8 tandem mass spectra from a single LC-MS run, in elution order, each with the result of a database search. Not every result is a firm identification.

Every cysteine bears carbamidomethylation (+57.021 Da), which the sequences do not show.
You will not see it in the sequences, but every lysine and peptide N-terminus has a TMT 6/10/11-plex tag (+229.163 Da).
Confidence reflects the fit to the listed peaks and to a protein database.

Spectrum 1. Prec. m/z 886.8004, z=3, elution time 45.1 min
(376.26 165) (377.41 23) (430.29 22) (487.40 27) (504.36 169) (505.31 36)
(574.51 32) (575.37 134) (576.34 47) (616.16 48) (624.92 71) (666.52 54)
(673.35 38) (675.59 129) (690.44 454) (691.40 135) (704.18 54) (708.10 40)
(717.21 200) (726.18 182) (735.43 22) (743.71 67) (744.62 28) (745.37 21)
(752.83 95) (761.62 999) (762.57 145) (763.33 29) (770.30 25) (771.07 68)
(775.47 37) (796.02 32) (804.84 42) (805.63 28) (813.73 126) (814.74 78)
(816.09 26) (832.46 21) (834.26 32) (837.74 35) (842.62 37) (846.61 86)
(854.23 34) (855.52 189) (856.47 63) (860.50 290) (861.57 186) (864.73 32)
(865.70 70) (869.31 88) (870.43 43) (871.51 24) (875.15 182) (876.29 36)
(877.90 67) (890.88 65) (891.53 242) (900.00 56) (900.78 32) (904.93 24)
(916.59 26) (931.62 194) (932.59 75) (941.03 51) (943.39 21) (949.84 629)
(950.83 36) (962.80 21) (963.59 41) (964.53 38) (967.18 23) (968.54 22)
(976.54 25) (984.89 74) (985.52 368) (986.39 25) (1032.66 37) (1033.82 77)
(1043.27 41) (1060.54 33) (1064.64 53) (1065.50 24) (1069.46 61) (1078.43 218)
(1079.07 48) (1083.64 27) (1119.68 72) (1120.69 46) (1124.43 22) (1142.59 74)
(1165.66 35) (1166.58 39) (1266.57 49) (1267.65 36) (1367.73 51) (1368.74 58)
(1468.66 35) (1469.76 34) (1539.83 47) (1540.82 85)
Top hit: GTTTNATSTTTTTASTAVADAQK [99%]
Modified residues: only the fixed ones
Elemental formula: C103[13C]8H190N28[15N]2O44
Precursor error: +1.2 ppm
Bond coverage: 16 of 22
Protein: SAP30-binding protein (SAP30BP, Q9UHR5)
Protein positions: 230-252
Matched peaks: 376.26 (y1) | 377.41 (y1 isotope) | 504.36 (y2) | 505.31 (y2 isotope) | 575.37 (y3) | 576.34 (y3 isotope) | 673.35 (y4-NH3) | 675.59 (b12-H2O^2) | 690.44 (y4) | 691.40 (y4 isotope) | 726.18 (b13-H2O^2) | 761.62 (b14-H2O^2 or y5) | 775.47 (b6) | 813.73 (b15^2) | 855.52 (b16-H2O^2) | 860.50 (y6) | 861.57 (y6 isotope) | 900.00 (b17^2) | 931.62 (y7) | 932.59 (y7 isotope) | 949.84 (b18^2) | 963.59 (b8) | 1032.66 (y8) | 1064.64 (b9) | 1065.50 (b9 isotope) | 1078.43 (b21^2) | 1119.68 (y9) | 1120.69 (y9 isotope) | 1165.66 (b10) | 1266.57 (b11) | 1267.65 (b11 isotope) | 1367.73 (b12) | 1468.66 (b13) | 1469.76 (b13 isotope) | 1539.83 (b14)

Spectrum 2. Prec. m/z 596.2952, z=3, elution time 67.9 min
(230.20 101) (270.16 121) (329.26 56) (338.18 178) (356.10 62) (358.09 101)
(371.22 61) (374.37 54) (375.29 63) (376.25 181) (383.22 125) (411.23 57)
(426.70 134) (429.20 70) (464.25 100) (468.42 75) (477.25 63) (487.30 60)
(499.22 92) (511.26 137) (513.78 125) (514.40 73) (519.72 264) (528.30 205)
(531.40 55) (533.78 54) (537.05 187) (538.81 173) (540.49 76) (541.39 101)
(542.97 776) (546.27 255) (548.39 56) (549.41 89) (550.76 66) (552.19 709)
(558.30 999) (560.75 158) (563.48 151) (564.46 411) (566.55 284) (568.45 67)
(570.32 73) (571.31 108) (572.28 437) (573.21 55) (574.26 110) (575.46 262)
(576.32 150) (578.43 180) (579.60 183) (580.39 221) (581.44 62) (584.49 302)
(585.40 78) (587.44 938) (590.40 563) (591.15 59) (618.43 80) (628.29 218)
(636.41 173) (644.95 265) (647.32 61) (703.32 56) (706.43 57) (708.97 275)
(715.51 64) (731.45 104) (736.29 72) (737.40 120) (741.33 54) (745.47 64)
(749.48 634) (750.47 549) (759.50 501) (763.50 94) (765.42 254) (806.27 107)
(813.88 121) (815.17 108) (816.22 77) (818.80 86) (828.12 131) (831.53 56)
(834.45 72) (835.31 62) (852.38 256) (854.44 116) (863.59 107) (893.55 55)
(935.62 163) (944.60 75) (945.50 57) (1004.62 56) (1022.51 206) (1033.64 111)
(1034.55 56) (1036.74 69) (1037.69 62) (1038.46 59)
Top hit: TAFSLWSHEQTHN [99%]
Modified residues: only the fixed ones
Elemental formula: C77[13C]4H116N21[15N]O24
Precursor error: +0.0 ppm
Bond coverage: 10 of 12
Protein: Zinc finger and BTB domain-containing protein 21 (ZBTB21, Q9ULJ3)
Protein positions: 1054-1066
Matched peaks: 270.16 (y2) | 371.22 (y3) | 383.22 (y6^2) | 426.70 (y7^2) | 468.42 (b6^2) | 499.22 (y4) | 519.72 (y8^2) | 531.40 (b3-H2O) | 549.41 (b3) | 571.31 (b8-H2O^2) | 580.39 (b8^2) | 590.40 (precursor-H2O^3) | 628.29 (y5) | 636.41 (b4) | 644.95 (b9^2) | 708.97 (b10^2) | 731.45 (b5-H2O) | 749.48 (b5) | 759.50 (b11^2) | 765.42 (y6) | 828.12 (b12^2) | 852.38 (y7) | 935.62 (b6) | 1022.51 (b7)

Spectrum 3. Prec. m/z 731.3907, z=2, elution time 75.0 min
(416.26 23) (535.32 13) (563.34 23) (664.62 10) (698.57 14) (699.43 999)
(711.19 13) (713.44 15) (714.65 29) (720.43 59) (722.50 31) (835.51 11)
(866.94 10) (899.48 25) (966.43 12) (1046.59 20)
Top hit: GEFPGGLM[Oxidation]GPVR [60%]
Matched peaks: 416.26 (b2) | 535.32 (a3) | 563.34 (b3) | 699.43 (b5-H2O) | 722.50 (precursor-H2O^2) | 899.48 (y9) | 1046.59 (y10)

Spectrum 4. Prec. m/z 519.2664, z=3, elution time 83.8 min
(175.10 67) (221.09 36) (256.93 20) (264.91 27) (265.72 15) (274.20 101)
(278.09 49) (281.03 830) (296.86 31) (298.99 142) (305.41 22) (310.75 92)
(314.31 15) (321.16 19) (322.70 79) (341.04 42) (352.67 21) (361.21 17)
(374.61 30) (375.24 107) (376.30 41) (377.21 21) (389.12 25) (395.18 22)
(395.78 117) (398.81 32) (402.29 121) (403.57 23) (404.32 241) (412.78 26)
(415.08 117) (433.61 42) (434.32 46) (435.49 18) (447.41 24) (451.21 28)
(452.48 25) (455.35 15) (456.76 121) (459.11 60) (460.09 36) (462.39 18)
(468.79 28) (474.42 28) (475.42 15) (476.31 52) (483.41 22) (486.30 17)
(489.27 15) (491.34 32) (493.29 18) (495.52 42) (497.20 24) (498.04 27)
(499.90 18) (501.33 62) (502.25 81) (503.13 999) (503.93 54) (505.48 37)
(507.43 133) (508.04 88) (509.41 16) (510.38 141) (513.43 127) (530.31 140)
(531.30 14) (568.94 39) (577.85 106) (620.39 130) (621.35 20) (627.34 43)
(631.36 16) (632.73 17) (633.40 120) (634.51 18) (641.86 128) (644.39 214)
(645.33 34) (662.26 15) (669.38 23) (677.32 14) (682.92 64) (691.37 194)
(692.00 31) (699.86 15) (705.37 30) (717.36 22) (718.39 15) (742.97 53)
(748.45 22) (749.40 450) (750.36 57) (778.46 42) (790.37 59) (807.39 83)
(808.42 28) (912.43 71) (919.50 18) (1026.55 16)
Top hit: FGWEYNQQVR [99%]
Modified residues: only the fixed ones
Elemental formula: C69[13C]4H103N18[15N]O19
Precursor error: -0.5 ppm
Bond coverage: 8 of 9
Protein: Thioredoxin reductase 3 (TXNRD3, Q86VQ6)
Protein positions: 230-239
Matched peaks: 175.10 (y1) | 274.20 (y2) | 310.75 (b3^2) | 322.70 (y5^2) | 375.24 (b4^2) | 402.29 (y3) | 404.32 (y6^2) | 434.32 (b2) | 435.49 (b2 isotope) | 456.76 (b5^2) | 468.79 (y7^2) | 530.31 (y4) | 531.30 (y4 isotope) | 577.85 (b7^2) | 620.39 (b3) | 621.35 (b3 isotope) | 641.86 (b8^2) | 644.39 (y5) | 645.33 (y5 isotope) | 691.37 (b9^2) | 749.40 (b4) | 750.36 (b4 isotope) | 807.39 (y6) | 808.42 (y6 isotope) | 912.43 (b5)

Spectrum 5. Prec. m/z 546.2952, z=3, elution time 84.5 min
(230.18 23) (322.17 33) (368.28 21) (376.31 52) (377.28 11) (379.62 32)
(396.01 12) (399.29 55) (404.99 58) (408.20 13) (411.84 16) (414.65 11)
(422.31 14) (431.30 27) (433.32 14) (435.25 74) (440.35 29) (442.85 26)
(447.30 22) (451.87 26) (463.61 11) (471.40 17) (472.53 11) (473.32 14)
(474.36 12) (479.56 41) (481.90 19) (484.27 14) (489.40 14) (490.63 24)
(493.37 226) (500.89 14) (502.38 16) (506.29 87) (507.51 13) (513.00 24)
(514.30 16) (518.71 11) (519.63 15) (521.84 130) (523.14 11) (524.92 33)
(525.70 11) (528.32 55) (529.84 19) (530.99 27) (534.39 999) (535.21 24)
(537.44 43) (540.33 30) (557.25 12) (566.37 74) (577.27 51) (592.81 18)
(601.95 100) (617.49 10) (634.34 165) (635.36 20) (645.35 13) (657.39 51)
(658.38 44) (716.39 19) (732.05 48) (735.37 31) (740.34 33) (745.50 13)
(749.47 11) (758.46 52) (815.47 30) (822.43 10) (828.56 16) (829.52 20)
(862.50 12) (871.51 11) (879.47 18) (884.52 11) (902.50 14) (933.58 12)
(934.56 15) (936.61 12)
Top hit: ALGWTGSTGAALM[Oxidation]R [99%]
Modified residues: oxidation on M13
Elemental formula: C68[13C]4H118N19[15N]O21S
Precursor error: +2.0 ppm
Bond coverage: 10 of 13
Protein: Cytoplasmic 60S subunit biogenesis factor ZNF622 (ZNF622, Q969S3)
Protein positions: 428-441
Matched peaks: 322.17 (y2) | 368.28 (y7^2) | 435.25 (y3) | 440.35 (y9^2) | 451.87 (b7^2) | 493.37 (b8-H2O^2) | 506.29 (y4) | 521.84 (b9-H2O^2) | 530.99 (b9^2) | 566.37 (b10^2) | 577.27 (y5) | 601.95 (b11^2) | 634.34 (y6) | 635.36 (y6 isotope) | 657.39 (b4) | 732.05 (b13^2) | 735.37 (y7) | 758.46 (b5) | 815.47 (b6)

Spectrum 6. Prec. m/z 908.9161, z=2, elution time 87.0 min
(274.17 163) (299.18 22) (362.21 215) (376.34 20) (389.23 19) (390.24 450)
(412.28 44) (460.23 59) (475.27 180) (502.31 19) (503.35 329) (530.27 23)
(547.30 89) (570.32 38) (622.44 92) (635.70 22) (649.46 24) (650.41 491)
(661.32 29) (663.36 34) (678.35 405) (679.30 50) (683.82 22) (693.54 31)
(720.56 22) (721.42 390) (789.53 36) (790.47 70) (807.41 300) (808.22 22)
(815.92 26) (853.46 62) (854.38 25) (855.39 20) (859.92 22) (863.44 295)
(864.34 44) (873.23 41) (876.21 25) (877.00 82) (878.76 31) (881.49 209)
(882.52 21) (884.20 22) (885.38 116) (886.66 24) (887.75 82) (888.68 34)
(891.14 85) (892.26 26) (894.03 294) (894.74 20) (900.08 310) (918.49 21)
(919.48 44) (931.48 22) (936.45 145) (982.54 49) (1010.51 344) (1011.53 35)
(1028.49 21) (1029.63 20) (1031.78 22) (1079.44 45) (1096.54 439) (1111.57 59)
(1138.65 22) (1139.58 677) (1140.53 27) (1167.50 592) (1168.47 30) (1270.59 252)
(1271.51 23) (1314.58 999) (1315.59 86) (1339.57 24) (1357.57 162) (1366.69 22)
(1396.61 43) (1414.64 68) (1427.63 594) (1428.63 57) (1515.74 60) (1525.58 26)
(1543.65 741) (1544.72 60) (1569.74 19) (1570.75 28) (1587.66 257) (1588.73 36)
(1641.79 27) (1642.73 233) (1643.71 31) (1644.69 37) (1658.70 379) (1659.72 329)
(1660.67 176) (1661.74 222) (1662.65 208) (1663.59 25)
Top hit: CIFACEEMSGEVR [99%]
Modified residues: only the fixed ones
Elemental formula: C72[13C]4H122N19[15N]O25S3
Precursor error: +1.1 ppm
Bond coverage: 12 of 12
Protein: Inhibitor of nuclear factor kappa-B kinase subunit alpha (CHUK, O15111)
Protein positions: 241-253
Matched peaks: 274.17 (y2) | 362.21 (a1) | 390.24 (b1) | 460.23 (y4) | 475.27 (a2) | 503.35 (b2) | 530.27 (y5-NH3) | 547.30 (y5) | 622.44 (a3) | 650.41 (b3) | 661.32 (y6-NH3) | 678.35 (y6) | 679.30 (y6 isotope) | 693.54 (a4) | 721.42 (b4) | 790.47 (y7-NH3) | 807.41 (y7) | 808.22 (y7 isotope) | 853.46 (a5) | 863.44 (b5-H2O) | 864.34 (b5-H2O isotope) | 881.49 (b5) | 882.52 (b5 isotope) | 900.08 (precursor-H2O^2) | 918.49 (y8-H2O) | 919.48 (y8-NH3) | 936.45 (y8) | 982.54 (a6) | 1010.51 (b6) | 1011.53 (b6 isotope) | 1079.44 (y9-NH3) | 1096.54 (y9) | 1111.57 (a7) | 1139.58 (b7) | 1140.53 (b7 isotope) | 1167.50 (y10) | 1168.47 (y10 isotope) | 1270.59 (b8) | 1271.51 (b8 isotope) | 1314.58 (y11) | 1315.59 (y11 isotope) | 1339.57 (b9-H2O) | 1357.57 (b9) | 1396.61 (b10-H2O) | 1414.64 (b10) | 1427.63 (y12) | 1428.63 (y12 isotope) | 1515.74 (a11) | 1525.58 (b11-H2O) | 1543.65 (b11) | 1544.72 (b11 isotope) | 1642.73 (b12) | 1643.71 (b12 isotope)

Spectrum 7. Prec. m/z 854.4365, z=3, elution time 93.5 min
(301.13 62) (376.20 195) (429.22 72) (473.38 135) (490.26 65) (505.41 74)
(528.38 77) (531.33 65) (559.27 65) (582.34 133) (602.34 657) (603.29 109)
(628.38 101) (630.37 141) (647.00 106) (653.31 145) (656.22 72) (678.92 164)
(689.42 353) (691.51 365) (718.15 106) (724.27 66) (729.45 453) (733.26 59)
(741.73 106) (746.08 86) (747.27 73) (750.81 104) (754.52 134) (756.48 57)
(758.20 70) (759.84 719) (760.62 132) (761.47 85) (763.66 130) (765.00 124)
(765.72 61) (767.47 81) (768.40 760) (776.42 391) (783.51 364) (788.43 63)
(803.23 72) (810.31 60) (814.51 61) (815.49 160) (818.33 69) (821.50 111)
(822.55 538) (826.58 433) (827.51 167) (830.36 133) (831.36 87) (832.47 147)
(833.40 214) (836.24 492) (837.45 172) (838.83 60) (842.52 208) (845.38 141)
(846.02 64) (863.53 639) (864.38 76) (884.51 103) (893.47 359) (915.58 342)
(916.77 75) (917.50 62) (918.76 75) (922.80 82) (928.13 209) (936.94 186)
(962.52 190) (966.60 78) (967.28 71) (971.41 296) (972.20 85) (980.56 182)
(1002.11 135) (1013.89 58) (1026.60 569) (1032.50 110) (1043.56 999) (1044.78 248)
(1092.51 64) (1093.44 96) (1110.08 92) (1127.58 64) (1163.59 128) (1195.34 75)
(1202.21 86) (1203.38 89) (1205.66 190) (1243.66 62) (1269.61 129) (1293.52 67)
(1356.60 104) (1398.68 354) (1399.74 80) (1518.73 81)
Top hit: LSEAVWQPEEHYSSSPEK [99%]
Modified residues: only the fixed ones
Elemental formula: C109[13C]8H175N25[15N]2O37
Precursor error: +1.0 ppm
Bond coverage: 15 of 17
Protein: DmX-like protein 1 (DMXL1, Q9Y485)
Protein positions: 904-921
Matched peaks: 376.20 (y1) | 505.41 (y2) | 531.33 (a3) | 559.27 (b3) | 582.34 (y8^2) | 602.34 (y3) | 603.29 (y3 isotope) | 630.37 (b4) | 647.00 (y9^2) | 689.42 (y4) | 729.45 (b5) | 759.84 (y11^2) | 768.40 (b11^2) | 776.42 (y5) | 863.53 (y6) | 864.38 (y6 isotope) | 884.51 (b13-H2O^2) | 893.47 (b13^2) | 915.58 (b6) | 916.77 (b6 isotope) | 928.13 (b14-H2O^2) | 936.94 (b14^2) | 966.60 (y14^2) | 980.56 (b15^2) | 1002.11 (y15^2) | 1026.60 (y7) | 1043.56 (b7) | 1093.44 (b17^2) | 1110.08 (y17^2) | 1163.59 (y8) | 1269.61 (b9) | 1398.68 (b10) | 1399.74 (b10 isotope) | 1518.73 (y11)

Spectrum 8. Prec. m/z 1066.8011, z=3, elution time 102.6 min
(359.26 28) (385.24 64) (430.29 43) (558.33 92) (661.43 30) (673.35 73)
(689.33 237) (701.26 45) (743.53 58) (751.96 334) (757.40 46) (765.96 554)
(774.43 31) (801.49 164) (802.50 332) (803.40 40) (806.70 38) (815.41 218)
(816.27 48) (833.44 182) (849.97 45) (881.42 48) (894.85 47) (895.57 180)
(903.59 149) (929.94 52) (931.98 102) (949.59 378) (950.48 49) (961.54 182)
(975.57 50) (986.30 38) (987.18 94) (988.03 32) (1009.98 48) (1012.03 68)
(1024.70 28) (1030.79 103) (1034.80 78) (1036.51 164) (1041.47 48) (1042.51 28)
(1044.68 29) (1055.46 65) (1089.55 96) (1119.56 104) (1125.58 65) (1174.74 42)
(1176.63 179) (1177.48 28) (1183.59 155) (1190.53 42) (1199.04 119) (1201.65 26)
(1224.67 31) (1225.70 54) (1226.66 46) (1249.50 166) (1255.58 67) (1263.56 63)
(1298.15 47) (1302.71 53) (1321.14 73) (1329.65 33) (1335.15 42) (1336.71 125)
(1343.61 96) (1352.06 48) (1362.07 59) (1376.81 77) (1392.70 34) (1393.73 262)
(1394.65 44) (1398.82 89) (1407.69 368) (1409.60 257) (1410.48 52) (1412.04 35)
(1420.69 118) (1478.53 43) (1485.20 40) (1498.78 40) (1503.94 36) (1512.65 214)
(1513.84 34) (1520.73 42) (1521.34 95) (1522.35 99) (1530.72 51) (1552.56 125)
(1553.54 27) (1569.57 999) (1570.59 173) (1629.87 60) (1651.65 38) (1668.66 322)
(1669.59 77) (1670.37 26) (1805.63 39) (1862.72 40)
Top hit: EAQMIFLNCGHVCCCQQCCQPLR [99%]
Modified residues: only the fixed ones
Elemental formula: C126[13C]4H209N40[15N]O39S7
Precursor error: +1.1 ppm
Bond coverage: 20 of 22
Protein: E3 ubiquitin-protein ligase LRSAM1 (LRSAM1, Q6UWE0)
Protein positions: 682-704
Matched peaks: 359.26 (b1) | 385.24 (y3) | 430.29 (b2) | 558.33 (b3) | 661.43 (a4) | 673.35 (y5) | 689.33 (b4) | 765.96 (b11^2) | 802.50 (b5) | 803.40 (b5 isotope) | 815.41 (b12^2 or y6-H2O) | 833.44 (y6) | 895.57 (b13^2) | 903.59 (y13^2) | 931.98 (y14^2) | 949.59 (b6) | 950.48 (b6 isotope) | 961.54 (y7) | 975.57 (b14^2) | 1012.03 (y15^2) | 1044.68 (b7-H2O) | 1055.46 (b15^2) | 1089.55 (y8) | 1119.56 (b16^2) | 1125.58 (y17^2) | 1176.63 (b8) | 1177.48 (b8 isotope) | 1183.59 (b17^2) | 1199.04 (y18^2) | 1249.50 (y9) | 1255.58 (y19^2) | 1263.56 (b18^2) | 1321.14 (y20^2) | 1336.71 (b9) | 1343.61 (b19^2) | 1393.73 (b10) | 1394.65 (b10 isotope) | 1398.82 (b20-H2O^2) | 1407.69 (b20^2) | 1409.60 (y10) | 1410.48 (y10 isotope) | 1420.69 (y22^2) | 1512.65 (b22^2) | 1530.72 (b11) | 1552.56 (y11-NH3) | 1553.54 (y11-NH3 isotope) | 1569.57 (y11) | 1570.59 (y11 isotope) | 1629.87 (b12) | 1651.65 (y12-NH3) | 1668.66 (y12) | 1669.59 (y12 isotope) | 1862.72 (y14)

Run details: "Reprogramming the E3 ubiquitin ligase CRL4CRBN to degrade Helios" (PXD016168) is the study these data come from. The analysed material came from Homo sapiens. Conditions of this sample: run type: fraction series; strain: Jurkat; material: cells; health: T-cell acute lymphoblastic leukemia cell line; time: 4 hours; tmt channels: vehicle (DMSO) x3, ALV1 1 µM, ALV2 1 µM; fraction: 9. Digestion enzyme: trypsin. Instrument: Orbitrap Fusion Lumos; fragmentation: CID. Fragments were measured at unit resolution, so match them within 0.5 m/z.